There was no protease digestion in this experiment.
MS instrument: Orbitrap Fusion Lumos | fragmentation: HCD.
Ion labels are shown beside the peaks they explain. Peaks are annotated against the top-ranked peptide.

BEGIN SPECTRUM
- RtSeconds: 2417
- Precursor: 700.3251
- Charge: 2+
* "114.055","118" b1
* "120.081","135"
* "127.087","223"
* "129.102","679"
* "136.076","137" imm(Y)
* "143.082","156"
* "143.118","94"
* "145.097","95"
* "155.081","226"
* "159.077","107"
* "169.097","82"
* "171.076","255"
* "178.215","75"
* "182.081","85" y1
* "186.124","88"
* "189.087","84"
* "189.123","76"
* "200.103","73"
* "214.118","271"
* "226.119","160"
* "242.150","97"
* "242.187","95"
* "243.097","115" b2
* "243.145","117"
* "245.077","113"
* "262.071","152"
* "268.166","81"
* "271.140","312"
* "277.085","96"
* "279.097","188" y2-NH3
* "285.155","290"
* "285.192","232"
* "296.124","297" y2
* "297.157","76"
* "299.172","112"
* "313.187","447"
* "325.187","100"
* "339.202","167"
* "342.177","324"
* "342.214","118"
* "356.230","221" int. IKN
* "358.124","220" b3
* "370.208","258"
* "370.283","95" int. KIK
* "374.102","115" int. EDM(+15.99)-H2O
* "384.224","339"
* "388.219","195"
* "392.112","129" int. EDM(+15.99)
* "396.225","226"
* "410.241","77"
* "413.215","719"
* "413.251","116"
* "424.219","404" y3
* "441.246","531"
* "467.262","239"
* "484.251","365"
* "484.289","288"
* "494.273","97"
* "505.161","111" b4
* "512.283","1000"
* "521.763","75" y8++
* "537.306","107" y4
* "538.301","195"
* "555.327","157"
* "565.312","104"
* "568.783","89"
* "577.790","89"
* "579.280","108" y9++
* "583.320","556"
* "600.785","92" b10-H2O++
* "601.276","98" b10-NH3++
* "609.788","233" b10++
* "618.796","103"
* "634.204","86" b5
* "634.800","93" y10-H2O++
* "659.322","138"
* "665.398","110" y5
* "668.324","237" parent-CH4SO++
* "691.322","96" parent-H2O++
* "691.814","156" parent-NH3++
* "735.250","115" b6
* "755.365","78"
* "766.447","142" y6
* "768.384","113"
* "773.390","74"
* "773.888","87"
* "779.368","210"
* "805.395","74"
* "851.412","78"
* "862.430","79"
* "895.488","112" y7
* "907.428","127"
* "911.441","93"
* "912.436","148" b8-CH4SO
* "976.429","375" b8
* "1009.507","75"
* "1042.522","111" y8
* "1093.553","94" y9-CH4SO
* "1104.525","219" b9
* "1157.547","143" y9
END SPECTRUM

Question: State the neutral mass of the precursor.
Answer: With 1.00728 as the proton mass, (m/z − 1.00728) × 2 = 1398.636 Da.

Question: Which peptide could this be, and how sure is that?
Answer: (+42.01)-AEDM(+15.99)ETKIKNY 0.99

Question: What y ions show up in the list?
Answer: y1, y2, y3, y4, y5, y6, y7, y8 and y9.

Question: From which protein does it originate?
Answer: Cytochrome c oxidase subunit 6B1 (COX6B1, P14854), residues 2 to 12.

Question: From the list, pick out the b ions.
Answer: b1, b2, b3, b4, b5, b6, b8, b9 and b10.

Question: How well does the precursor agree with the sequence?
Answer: theoretical_mz=700.3241; error=+1.4 ppm.